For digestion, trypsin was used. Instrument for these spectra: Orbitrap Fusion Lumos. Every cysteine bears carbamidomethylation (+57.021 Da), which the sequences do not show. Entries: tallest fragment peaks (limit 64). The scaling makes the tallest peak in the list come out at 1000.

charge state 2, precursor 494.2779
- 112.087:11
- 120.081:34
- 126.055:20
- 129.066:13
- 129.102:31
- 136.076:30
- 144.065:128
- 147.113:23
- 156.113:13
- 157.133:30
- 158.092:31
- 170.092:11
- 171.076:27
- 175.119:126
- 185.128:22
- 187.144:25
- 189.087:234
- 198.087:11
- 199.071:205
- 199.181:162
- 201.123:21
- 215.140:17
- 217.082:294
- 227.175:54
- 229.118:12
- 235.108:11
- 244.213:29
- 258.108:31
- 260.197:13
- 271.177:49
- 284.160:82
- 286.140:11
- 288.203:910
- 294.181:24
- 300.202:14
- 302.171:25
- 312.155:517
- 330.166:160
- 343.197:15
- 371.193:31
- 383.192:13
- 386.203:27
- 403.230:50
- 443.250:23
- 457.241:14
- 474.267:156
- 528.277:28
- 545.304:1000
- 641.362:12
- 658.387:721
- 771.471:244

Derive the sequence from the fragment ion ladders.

At charge 2+, a precursor m/z of 494.2779 gives a neutral mass of 986.541 Da.

In the y series, reading runs from the C-terminus and begins at water plus a proton (19.018):
y1 175.119: +156.101 = R
y2 288.203: +113.084 = L/I
y3 403.230: +115.027 = D
y4 474.267: +71.037 = A
y5 545.304: +71.037 = A
y6 658.387: +113.083 = L/I
y7 771.471: +113.084 = L/I
The whole peptide (MH+) lies 216.08 above the last y ion, matching a gap that fits D + T, or E + S (order open)

b series, read from the N-terminus, starting from a proton (1.007):
b2 217.082: +216.075 = a gap that fits D + T, or E + S (order open)
b3 330.166: +113.084 = L/I
b4 443.250: +113.084 = L/I

Partial sequence: [216.075 Da]LLAADLR. L = Leu or Ile.

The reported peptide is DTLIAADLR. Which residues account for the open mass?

DT weighs 216.075, for the gap of 216.075.
The whole peptide comes to 986.540 Da, against 986.541 measured.

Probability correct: 0.99
Peak assignments: 175.12 [y1] | 288.20 [y2] | 403.23 [y3] | 474.27 [y4] | 545.30 [y5] | 658.39 [y6] | 771.47 [y7] | 217.08 [b2] | 330.17 [b3] | 443.25 [b4] | 158.09 [y1-NH3] | 271.18 [y2-NH3] | 386.20 [y3-NH3] | 457.24 [y4-NH3] | 528.28 [y5-NH3] | 641.36 [y6-NH3] | 199.07 [b2-H2O] | 312.16 [b3-H2O] | 189.09 [a2] | 302.17 [a3] | 157.13 [int(IA-CO)] | 185.13 [int(IA)] | 187.14 [int(TL-CO)] | 199.18 [int(LI-CO)] | 201.12 [int(DL-CO)] | 215.14 [int(TL)] | 227.18 [int(LI)] | 229.12 [int(DL)] | 258.11 [int(AAD)] | 371.19 [int(IAAD)] | 112.09 [immonium R-NH3]